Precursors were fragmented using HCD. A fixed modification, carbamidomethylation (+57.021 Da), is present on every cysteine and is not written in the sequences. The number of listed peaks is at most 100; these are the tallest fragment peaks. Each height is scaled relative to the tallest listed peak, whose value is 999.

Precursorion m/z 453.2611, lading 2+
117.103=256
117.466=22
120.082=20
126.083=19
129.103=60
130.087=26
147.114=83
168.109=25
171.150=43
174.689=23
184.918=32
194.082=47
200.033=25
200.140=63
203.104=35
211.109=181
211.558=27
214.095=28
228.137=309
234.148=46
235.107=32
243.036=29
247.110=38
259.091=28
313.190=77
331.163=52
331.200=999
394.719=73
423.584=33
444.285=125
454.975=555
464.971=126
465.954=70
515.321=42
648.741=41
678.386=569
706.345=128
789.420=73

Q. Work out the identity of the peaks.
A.
m/z 147.11: y1+
m/z 234.15: y2+
m/z 331.20: y3+
m/z 444.29: y4+
m/z 515.32: y5+
m/z 678.39: y6+
m/z 228.14: b2+
m/z 129.10: y1-H2O+
m/z 130.09: y1-NH3+
m/z 313.19: y3-H2O+
m/z 789.42: y7-NH3+
m/z 394.72: y7-H2O++
m/z 211.11: b2-NH3+
m/z 200.14: a2+

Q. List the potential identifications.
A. VQYAIPSK - 99%

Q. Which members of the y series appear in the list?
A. y1, y2, y3, y4, y5 and y6.

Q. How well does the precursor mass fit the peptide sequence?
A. Against the calculated m/z of 453.2582, the error is +6.4 ppm.

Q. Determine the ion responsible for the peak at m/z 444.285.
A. What appears at m/z 444.285 is y4+, namely the last 4 residues (IPSK), charge 1+.